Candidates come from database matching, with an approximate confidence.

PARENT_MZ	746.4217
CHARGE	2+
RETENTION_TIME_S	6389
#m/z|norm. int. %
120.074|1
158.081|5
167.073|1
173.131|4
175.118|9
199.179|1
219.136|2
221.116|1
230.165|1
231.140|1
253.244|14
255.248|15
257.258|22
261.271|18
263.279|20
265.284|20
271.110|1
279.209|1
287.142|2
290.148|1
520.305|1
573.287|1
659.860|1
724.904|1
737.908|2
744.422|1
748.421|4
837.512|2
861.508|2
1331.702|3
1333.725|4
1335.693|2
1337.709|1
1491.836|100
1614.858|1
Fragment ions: y1 +R (175.118), y2 +D (290.148), y6 (744.422), b2 +(tmtpro)-NT (520.305), b4 +VE (748.421), b5 +L (861.508), precursor-NH3^2 (737.908), precursor (1491.836)
First choice: (tmtpro)-NTVELLVEDR - 90%
Elemental formula: C58[13C]7H111N15[15N]2O22; Bond coverage: 5 of 9; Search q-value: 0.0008

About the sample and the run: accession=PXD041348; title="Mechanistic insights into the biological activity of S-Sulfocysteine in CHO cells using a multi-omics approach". Sample source (organism): Cricetulus griseus. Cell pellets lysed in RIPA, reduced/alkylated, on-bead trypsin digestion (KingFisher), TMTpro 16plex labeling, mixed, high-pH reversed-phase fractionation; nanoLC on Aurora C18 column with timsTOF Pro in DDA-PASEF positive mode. Sample details: run type: fraction series; strain: CHO-K1 GS; material: cells; extract: tryptic peptides, high pH reversed-phase fraction; fraction: fraction 1. The sample was digested using trypsin. Measurements were performed with timsTOF Pro as the instrument.